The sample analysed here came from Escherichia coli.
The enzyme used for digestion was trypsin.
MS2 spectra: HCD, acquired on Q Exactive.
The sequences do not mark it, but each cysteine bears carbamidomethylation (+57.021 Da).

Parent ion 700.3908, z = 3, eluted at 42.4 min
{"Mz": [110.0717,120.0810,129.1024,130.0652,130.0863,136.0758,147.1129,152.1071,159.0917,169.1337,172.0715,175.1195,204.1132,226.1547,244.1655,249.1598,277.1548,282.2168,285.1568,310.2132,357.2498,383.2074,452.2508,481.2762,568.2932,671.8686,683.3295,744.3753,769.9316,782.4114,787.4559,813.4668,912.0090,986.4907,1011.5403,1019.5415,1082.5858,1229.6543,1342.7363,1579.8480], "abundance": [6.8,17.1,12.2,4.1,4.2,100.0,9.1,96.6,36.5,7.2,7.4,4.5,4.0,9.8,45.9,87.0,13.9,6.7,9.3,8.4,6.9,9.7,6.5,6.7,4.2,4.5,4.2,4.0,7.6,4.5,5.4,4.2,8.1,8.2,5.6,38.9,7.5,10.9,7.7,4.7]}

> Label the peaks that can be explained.
147.1129 is y1, 244.1655 is y2, 357.2498 is y3, 787.4559 is y7, 1011.5403 is y9, 1082.5858 is y10, 1229.6543 is y11, 1342.7363 is y12, 671.8686 is y12²⁺, 769.9316 is y13²⁺, 912.0090 is y16²⁺, 277.1548 is b2, 129.1024 is y1-H2O, 130.0863 is y1-NH3, 226.1547 is y2-H2O, 249.1598 is a2, 172.0715 is GN internal, 282.2168 is IK[+68.0262]-CO internal, 285.1568 is IGN internal, 310.2132 is IK[+68.0262] internal, 481.2762 is GNIK[+68.0262] internal, 110.0717 is imm. H, 120.0810 is imm. F, 136.0758 is imm. Y

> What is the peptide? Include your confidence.
YIGNIK[+68.0262]LFASHSTIELPK [very strong]

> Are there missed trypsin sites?
Missed sites: 0.

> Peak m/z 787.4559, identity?
mz=787.4559; ion=y7; description=the last 7 residues (STIELPK), charge 1+

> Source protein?
ATP-dependent RNA helicase DeaD (deaD, Q8XA87), residues 518 to 535.